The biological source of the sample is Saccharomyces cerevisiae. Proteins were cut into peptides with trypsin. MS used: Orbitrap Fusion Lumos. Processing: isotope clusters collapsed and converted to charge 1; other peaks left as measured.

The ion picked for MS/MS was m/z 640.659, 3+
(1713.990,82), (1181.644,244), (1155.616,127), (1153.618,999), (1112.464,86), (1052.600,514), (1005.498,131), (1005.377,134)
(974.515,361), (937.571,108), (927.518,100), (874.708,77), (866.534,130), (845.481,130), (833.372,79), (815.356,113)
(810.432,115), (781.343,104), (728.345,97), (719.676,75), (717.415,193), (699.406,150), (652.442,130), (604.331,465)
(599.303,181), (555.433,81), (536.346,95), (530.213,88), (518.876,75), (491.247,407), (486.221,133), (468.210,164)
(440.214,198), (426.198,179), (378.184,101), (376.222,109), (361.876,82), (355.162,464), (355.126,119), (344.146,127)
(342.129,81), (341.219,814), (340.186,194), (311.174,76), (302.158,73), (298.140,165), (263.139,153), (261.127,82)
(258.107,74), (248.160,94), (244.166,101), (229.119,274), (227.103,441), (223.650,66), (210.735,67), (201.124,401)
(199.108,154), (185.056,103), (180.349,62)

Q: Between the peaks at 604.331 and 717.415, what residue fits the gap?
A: Delta = 113.084; match: leucine or isoleucine (L/I) (residue mass 113.084).

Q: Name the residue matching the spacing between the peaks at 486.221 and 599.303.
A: Gap 113.082: leucine or isoleucine (L/I), residue mass 113.084.

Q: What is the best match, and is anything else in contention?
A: EENILM(ox)SIEQLLN(deam)GATK
Estimated confidence: 98%

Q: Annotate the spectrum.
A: 248.160 is y2, 376.222 is y4, 491.247 is y5, 604.331 is y6, 717.415 is y7, 845.481 is y8, 974.515 is y9, 486.221 is b4, 599.303 is b5, 833.372 is b7, 699.406 is y7-H2O, 355.126 is b3-H2O, 468.210 is b4-H2O, 815.356 is b7-H2O, 341.219 is internal-NIL

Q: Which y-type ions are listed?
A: y2, y4, y5, y6, y7, y8 and y9.

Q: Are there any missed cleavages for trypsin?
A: None were missed.

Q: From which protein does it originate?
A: Nucleoporin NIC96 (NIC96, P34077), residues 118 to 134.